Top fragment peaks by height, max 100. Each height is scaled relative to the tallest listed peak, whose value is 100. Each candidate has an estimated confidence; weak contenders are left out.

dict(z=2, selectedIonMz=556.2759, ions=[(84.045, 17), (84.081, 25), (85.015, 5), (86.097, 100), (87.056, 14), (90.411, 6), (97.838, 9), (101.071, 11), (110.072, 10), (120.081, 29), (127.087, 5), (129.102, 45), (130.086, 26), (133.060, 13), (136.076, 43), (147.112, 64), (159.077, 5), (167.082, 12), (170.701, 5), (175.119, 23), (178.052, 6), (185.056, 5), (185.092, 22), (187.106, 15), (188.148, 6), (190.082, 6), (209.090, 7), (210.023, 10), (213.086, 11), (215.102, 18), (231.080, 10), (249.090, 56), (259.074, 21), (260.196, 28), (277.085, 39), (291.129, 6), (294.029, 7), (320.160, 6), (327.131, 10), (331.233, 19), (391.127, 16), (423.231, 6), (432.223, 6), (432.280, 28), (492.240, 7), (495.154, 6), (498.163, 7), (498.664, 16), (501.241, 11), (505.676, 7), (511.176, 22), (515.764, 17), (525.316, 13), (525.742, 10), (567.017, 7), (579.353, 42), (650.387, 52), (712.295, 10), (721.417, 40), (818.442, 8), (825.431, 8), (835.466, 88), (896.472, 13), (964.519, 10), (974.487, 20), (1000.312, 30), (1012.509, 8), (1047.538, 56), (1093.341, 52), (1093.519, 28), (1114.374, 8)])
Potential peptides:
* M(ox)ENAAFTALK, probability 0.99
Modified residues: oxidation on M1
Formula: C48H78N12O16S
Monoisotopic mass: 1110.5379 Da
Precursor error: -0.6 ppm
Matched intensity: 55%
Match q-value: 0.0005
Source protein: DUF4876 domain-containing protein (SAMN05444388_10946, A0A1M5RXL0)
Location: 332-341
Taxon: Flavobacterium johnsoniae
Observed mass: 1110.537 Da
Order not shown by the fragments: M1-E2
Assigned peaks: y1 147.11, y2 260.20, y3 331.23, y4 432.28, y5 579.35, y6 650.39, y7 721.42, y8 835.47, b2 277.09, b3 391.13, y1-H2O 129.10, y1-NH3 130.09, y8-NH3 818.44, b2-CH4SO 213.09, b2-H2O 259.07, b3-CH4SO 327.13, a2 249.09, int. AFT 320.16, immonium E-H2O 84.05, immonium K-NH3 84.08, immonium L/I 86.10, immonium N 87.06, immonium F 120.08

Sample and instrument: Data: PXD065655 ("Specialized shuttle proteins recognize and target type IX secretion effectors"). The sample was prepared from Flavobacterium johnsoniae. The sample: strain: CJ1827 (streptomycin-resistant derivative of ATCC 17061); material: cell lysate; medium: Casitone Yeast Extract (CYE); extract: anti-GFP co-immunoprecipitation after DSSO cross-linking. Proteolytic enzyme: trypsin. Instrument for these spectra: Q Exactive Plus. Multiply charged fragments may be listed at their singly charged m/z, since the data were charge-deconvoluted.